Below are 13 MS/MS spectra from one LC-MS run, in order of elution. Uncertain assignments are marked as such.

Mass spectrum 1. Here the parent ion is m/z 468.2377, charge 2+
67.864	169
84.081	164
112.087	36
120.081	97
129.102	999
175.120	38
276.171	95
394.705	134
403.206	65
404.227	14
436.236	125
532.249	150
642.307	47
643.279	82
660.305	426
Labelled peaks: 84.081 = immonium K-NH3, 112.087 = immonium R-NH3, 120.081 = immonium F, 175.120 = y1, 276.171 = b2, 394.705 = y7++, 403.206 = y4, 404.227 = b3, 532.249 = y5, 643.279 = y6-NH3, 660.305 = y6
What it could be:
1. FKQEGNGR: near certain
Calculated mass: 934.4621 Da; Protein's organism: Pseudomonas putida

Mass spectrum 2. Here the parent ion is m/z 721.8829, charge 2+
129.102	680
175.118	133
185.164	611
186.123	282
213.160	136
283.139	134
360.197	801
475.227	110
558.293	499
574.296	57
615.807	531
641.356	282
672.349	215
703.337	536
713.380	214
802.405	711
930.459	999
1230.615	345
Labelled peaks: 175.118 = y1, 185.164 = a2, 186.123 = internal-GK, 213.160 = b2, 360.197 = y3, 475.227 = y4, 558.293 = y10++, 574.296 = y5, 615.807 = y11++, 641.356 = b6, 672.349 = y12++, 703.337 = y6, 713.380 = precursor-NH3++, 802.405 = y7, 930.459 = y8, 1230.615 = y11
What it could be:
1. VLDGKQVEVDGQR: near certain
Calculated mass: 1441.7525 Da

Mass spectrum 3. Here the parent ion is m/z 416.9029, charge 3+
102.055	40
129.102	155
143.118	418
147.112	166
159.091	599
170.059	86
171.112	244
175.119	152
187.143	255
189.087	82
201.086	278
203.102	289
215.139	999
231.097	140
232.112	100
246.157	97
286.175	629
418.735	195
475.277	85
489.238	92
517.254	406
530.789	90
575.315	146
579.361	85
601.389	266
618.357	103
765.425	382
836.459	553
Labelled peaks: 102.055 = immonium E, 129.102 = y1-H2O, 143.118 = a2, 147.112 = y1, 171.112 = b2, 418.735 = y7++, 475.277 = y8++, 530.789 = y9-H2O++, 575.315 = y10++, 579.361 = y4, 765.425 = y6, 836.459 = y7
What it could be:
1. VAEIAGEYLRK: near certain
Calculated mass: 1247.6874 Da; Protein's organism: Pseudomonas putida

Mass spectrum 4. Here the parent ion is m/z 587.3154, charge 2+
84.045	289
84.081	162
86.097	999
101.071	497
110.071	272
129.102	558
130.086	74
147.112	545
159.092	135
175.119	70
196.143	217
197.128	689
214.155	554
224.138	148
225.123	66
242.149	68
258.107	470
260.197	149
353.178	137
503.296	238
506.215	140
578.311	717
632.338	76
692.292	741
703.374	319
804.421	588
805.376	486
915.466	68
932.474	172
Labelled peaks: 84.045 = immonium E-H2O, 84.081 = immonium K-NH3, 86.097 = immonium L/I, 101.071 = a1, 129.102 = y1-H2O, 130.086 = y1-NH3, 147.112 = y1, 159.092 = immonium W, 214.155 = a2, 224.138 = b2-H2O, 225.123 = b2-NH3, 242.149 = b2, 258.107 = internal-AEG, 260.197 = y2, 353.178 = b3-NH3, 503.296 = y4, 578.311 = precursor-H2O++, 632.338 = y5, 703.374 = y6, 804.421 = y7, 932.474 = y8
What it could be:
1. QLQTAEGWLK: near certain
Calculated mass: 1172.6190 Da; Protein's organism: Pseudomonas putida

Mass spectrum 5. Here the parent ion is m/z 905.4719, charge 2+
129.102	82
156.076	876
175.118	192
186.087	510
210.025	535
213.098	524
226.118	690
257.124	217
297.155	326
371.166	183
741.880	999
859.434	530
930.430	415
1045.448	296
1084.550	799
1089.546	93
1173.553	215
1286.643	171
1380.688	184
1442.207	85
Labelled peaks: 156.076 = y1, 213.098 = y2, 371.166 = y4, 741.880 = y14++, 930.430 = y9, 1045.448 = y10, 1173.553 = y11, 1286.643 = y12
What it could be:
1. IVDPVLKDPDAIYSAGH: near certain
Calculated mass: 1808.9309 Da; Protein's organism: Pseudomonas putida

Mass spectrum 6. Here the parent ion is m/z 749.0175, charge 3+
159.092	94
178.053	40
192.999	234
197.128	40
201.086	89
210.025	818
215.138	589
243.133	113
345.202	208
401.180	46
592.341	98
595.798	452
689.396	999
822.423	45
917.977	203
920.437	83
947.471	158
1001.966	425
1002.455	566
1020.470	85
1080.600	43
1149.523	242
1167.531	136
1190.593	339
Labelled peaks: 215.138 = a2, 243.133 = b2, 345.202 = y6++, 592.341 = y5, 689.396 = y6, 920.437 = y15++, 947.471 = y8, 1001.966 = y16++, 1002.455 = b8-H2O, 1020.470 = b8, 1149.523 = b9-H2O, 1167.531 = b9
What it could be:
1. ELYIDRDDFMEEPPKGYK: toss-up
2. EIYIDRDDFMEEPPKGYK: toss-up
The I/L forms fit the peaks equally well.

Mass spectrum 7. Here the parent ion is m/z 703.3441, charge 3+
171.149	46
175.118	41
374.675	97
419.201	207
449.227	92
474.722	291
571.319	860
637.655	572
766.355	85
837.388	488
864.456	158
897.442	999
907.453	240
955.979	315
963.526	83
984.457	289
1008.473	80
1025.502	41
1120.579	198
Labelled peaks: 175.118 = y1, 374.675 = b7-H2O++, 419.201 = b8++, 449.227 = y8++, 571.319 = y5, 766.355 = b7, 837.388 = b8, 897.442 = y8, 984.457 = b9, 1008.473 = y9-NH3, 1025.502 = y9
What it could be:
1. HIPDMTAAFVQPNDPAVER: very likely
Calculated mass: 2107.0157 Da; Protein's organism: Pseudomonas putida

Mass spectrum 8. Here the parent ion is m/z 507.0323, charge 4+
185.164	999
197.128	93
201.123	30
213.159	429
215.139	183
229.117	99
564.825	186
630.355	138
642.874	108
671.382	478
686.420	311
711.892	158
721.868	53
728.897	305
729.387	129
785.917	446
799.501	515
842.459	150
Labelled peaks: 185.164 = a2, 201.123 = internal-VE-CO, 213.159 = b2, 229.117 = internal-VE, 564.825 = y10++, 642.874 = y12++, 671.382 = y13++, 728.897 = y14++, 785.917 = y15++, 842.459 = y16++
What it could be:
1. IVELNDGGVGRDAAELLRK: very likely
Calculated mass: 2024.1015 Da; Protein's organism: Pseudomonas putida

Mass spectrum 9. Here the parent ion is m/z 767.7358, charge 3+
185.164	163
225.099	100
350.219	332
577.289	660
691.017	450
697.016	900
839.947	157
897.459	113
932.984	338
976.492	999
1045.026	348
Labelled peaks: 185.164 = a2, 225.099 = internal-HS, 350.219 = b3, 577.289 = y10++, 697.016 = y19+++, 839.947 = y15++, 897.459 = y16++, 932.984 = y17++, 976.492 = y18++, 1045.026 = y19++
What it could be:
1. VIHSADLIALDGVEEGGFFRR: very likely
Calculated mass: 2300.1913 Da; Protein's organism: Pseudomonas putida

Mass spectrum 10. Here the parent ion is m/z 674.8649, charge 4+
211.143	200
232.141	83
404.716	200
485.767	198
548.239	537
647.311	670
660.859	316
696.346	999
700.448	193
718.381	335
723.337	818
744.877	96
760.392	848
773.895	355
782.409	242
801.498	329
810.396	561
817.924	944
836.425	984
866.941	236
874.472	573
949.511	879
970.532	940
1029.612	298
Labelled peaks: 660.859 = y11++, 700.448 = y6, 718.381 = y12++, 723.337 = b7, 773.895 = y13-NH3++, 782.409 = y13++, 801.498 = y7, 817.924 = y14++, 836.425 = b8, 874.472 = y15++, 949.511 = b9, 1029.612 = y9
What it could be:
1. VSGHLNDILLAQDYQDLTGQVIKR: very likely
Calculated mass: 2695.4293 Da; Protein's organism: Pseudomonas putida

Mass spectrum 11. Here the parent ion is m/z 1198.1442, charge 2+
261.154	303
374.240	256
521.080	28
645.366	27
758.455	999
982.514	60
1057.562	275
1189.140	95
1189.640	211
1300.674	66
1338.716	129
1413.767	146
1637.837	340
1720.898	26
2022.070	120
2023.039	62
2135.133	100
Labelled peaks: 261.154 = y2, 374.240 = y3, 645.366 = b5, 758.455 = b6, 982.514 = y9, 1057.562 = b9, 1189.140 = precursor-H2O++, 1189.640 = precursor-NH3++, 1300.674 = b12, 1338.716 = y13, 1413.767 = b13, 1637.837 = y16, 1720.898 = b16, 2022.070 = b19, 2135.133 = b20
What it could be:
1. RFEVLIPSDGSVISGYTTVINK: very likely
Calculated mass: 2394.2795 Da; Protein's organism: Pseudomonas putida

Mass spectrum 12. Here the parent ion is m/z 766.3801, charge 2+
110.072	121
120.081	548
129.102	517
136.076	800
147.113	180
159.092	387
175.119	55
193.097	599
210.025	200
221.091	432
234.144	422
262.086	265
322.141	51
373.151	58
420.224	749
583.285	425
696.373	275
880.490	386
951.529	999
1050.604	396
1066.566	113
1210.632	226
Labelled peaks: 129.102 = y1-H2O, 136.076 = immonium Y, 147.113 = y1, 159.092 = immonium W, 193.097 = a2, 221.091 = b2, 234.144 = y2, 262.086 = internal-TC[Carbamidomethyl], 322.141 = b3, 420.224 = y3, 583.285 = y4, 696.373 = y5, 880.490 = y7, 951.529 = y8, 1050.604 = y9, 1210.632 = y10
What it could be:
1. GYTC[Carbamidomethyl]VALALYWSK: very likely
Calculated mass: 1530.7541 Da; Protein's organism: Pseudomonas putida

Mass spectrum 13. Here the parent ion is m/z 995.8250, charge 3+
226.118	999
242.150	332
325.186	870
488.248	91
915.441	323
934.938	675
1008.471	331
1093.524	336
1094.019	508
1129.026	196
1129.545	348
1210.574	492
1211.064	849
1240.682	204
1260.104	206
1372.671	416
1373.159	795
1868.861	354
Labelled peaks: 226.118 = internal-QP, 242.150 = b2, 325.186 = internal-PQV, 488.248 = y8-NH3++, 915.441 = y24+++, 934.938 = y16++, 1008.471 = y17++, 1093.524 = y19++, 1094.019 = y19++ M+1, 1210.574 = y21++, 1260.104 = y22++, 1372.671 = y24++, 1868.861 = y16
What it could be:
1. IQPQVYAGLFPVSSDDFEDFRDALQK: very likely
Calculated mass: 2984.4556 Da; Protein's organism: Pseudomonas putida

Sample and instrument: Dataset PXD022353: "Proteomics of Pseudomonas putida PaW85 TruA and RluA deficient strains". Source organism: Pseudomonas putida KT2440. Experimental condition: strain: PaW85 (KT2440 isogenic); material: whole cells; genotype: rluA deletion; medium: M9 glucose + casamino acids; time: mid-log phase. Enzymatic digestion was performed using trypsin. Run on LTQ Orbitrap XL.